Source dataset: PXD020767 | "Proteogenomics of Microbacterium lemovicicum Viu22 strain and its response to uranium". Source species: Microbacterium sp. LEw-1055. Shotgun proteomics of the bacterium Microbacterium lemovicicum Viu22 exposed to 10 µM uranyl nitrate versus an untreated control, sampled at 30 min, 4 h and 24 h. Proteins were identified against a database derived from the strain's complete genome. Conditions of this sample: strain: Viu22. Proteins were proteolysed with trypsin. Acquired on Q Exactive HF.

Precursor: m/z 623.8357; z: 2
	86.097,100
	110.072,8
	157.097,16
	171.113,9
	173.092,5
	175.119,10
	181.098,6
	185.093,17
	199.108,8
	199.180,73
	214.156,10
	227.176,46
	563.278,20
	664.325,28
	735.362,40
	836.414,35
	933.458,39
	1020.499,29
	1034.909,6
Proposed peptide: LLSPTATSEATR (99%)
Modified residues: none
Elemental formula: C52H91N15O20
Calculated monoisotopic mass: 1245.6565 Da
Precursor error: +0.3 ppm
Matched intensity: 95%
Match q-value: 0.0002
Observed mass: 1245.657 Da
Assigned peaks: y1 175.119 | y5 563.278 | y6 664.325 | y7 735.362 | y8 836.414 | y9 933.458 | y10 1020.499 | b2 227.176 | a2 199.180 | internal SP-CO 157.097 | internal PT-CO 171.113 | internal TA 173.092 | internal PT-H2O 181.098 | internal SP 185.093 | internal PT 199.108 | imm. L/I 86.097